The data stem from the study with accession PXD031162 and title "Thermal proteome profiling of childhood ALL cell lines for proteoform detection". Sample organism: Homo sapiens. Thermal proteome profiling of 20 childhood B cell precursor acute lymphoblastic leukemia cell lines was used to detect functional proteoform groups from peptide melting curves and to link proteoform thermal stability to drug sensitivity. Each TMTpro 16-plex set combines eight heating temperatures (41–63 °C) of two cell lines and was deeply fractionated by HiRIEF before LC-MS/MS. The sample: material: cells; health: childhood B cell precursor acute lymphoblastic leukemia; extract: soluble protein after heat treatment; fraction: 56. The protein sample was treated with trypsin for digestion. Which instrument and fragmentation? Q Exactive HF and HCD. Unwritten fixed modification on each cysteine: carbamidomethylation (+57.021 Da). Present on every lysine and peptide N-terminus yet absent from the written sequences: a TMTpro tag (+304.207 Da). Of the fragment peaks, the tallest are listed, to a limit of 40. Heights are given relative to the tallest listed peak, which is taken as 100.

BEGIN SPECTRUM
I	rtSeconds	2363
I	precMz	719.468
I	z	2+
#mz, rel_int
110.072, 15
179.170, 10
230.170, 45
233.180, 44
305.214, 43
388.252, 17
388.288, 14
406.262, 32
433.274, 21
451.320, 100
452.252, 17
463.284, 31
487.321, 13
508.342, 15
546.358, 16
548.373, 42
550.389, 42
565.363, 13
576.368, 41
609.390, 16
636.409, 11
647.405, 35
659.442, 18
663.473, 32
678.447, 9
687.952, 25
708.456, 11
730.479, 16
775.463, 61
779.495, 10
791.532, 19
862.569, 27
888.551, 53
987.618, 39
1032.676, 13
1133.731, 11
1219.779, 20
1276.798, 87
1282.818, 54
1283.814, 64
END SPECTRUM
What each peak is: 305.214 (intact tag), 406.262 (b1), 451.320 (y1), 463.284 (b2), 548.373 (a3), 550.389 (y2), 576.368 (b3), 647.405 (b4), 663.473 (y3), 775.463 (b5), 791.532 (y4), 862.569 (y5), 888.551 (b6), 987.618 (b7), 1032.676 (y7)
First choice: TGIAQLVK [0.99]
Intensity explained: 51%
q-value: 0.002
Protein: eIF-2-alpha kinase GCN2 (EIF2AK4, Q9P2K8)
Position in protein: 1282-1289
Species: Homo sapiens
Neutral mass: 1436.921 Da